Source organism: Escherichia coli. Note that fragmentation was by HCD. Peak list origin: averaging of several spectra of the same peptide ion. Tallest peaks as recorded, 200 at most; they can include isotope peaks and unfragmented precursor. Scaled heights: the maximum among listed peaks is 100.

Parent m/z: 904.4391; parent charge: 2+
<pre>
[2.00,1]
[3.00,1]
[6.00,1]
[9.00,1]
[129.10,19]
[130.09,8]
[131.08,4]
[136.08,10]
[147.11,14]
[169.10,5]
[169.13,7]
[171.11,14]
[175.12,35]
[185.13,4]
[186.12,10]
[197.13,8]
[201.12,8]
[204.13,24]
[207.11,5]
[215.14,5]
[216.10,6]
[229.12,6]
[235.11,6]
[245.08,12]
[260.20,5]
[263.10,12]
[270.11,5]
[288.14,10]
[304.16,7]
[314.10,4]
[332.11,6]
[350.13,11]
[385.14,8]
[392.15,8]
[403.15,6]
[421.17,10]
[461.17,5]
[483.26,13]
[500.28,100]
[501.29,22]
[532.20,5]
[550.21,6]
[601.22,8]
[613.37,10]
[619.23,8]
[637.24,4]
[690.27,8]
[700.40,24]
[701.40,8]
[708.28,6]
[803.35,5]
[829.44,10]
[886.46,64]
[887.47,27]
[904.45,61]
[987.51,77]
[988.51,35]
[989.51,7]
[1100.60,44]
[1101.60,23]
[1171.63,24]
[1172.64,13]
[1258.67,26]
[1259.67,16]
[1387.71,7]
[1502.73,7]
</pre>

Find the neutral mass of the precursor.
Applying (m/z − 1.00728) × 2 yields 1806.864 Da.

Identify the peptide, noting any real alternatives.
1. ASFDESALTGESIPVER, secure

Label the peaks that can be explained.
a2 131.08, int. PV-CO 169.13, y1 175.12, int. AL 185.13, int. PV 197.13, int. SI 201.12, int. SF-CO 207.11, int. LT 215.14, int. VE 229.12, int. SF 235.11, int. DE 245.08, int. FD 263.10, b3-H2O 288.14, y2 304.16, int. DES-H2O 314.10, int. DES 332.11, int. SFD 350.13, int. FDE 392.15, int. DESA 403.15, b4 421.17, y4-NH3 483.26, y4 500.28, y4+i 501.29, b5-H2O 532.20, b5 550.21, y5 613.37, b6-H2O 619.23, b6 637.24, b7-H2O 690.27, y6 700.40, y6+i 701.40, b7 708.28, b8-H2O 803.35, y7 829.44, y8 886.46, y8+i 887.47, parent(2+) 904.45, y9 987.51, y9+i 988.51, y9+2i 989.51, y10 1100.60, y10+i 1101.60, y11 1171.63, y11+i 1172.64, y12 1258.67, y12+i 1259.67, y13 1387.71, y14 1502.73

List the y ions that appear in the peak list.
y1, y2, y4, y5, y6, y7, y8, y9, y10, y11, y12, y13 and y14.

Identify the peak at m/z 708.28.
m/z 708.28 is assigned as b7, that is, the first 7 residues (ASFDESA), charge 1+.

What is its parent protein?
Zinc/cadmium/lead-transporting P-type ATPase (zntA, P37617), residues 280 to 296.

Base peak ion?
What appears at m/z 500.28 is y4, namely the last 4 residues (PVER), charge 1+.